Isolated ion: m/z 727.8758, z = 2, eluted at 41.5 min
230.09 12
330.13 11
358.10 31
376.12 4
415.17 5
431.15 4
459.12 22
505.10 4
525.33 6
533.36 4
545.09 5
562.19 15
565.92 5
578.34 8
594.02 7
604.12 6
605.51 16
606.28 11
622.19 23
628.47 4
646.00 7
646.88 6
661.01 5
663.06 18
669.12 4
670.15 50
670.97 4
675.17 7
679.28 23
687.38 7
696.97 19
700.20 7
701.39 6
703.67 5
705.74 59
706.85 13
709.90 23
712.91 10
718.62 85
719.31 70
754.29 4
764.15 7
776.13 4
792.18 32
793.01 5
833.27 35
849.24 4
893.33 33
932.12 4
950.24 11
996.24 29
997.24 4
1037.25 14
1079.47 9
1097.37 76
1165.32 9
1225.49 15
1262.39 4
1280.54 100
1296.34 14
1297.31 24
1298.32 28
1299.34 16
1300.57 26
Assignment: (+229.16)-QTYGLTGSQDR
Estimated confidence: confident, 99%
Modified residues: a TMT 6/10/11-plex tag on the N-terminus | Molecular formula: C58[13C]4H100N17[15N]O22 | Calculated mass: 1453.7364 Da | Precursor error: +0.4 ppm | Bonds covered: 9 of 10 | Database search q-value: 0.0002 | Protein: Ubiquitin-like modifier-activating enzyme 1 (Uba1, Q02053) | Position in protein: 774-784 | Specificity: one end was not made by the enzyme | Order not shown by the fragments: S8-Q9
Matched peaks: b10 (1280.54); p-H2O^2+ (718.62); y10 (1097.37); y8 (833.27); b6 (893.33); b5 (792.18); b1 (358.10); y9 (996.24); b4 (679.28); b3 (622.19); b2 (459.12); y6 (663.06); y5 (562.19); a1 (330.13); b7 (950.24); b9 (1165.32); b3-H2O (604.12); y5-NH3 (545.09); b5 M+1 (793.01); y7 (776.13); y9 M+1 (997.24); a2 (431.15); y4 (505.10); b10-H2O (1262.39)

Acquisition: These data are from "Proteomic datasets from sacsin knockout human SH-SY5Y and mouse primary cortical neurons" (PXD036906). The biological material was derived from Mus musculus. Enzyme used for proteolysis: trypsin. Frag. method: CID. The fragment scans are low resolution (about ±0.5 m/z).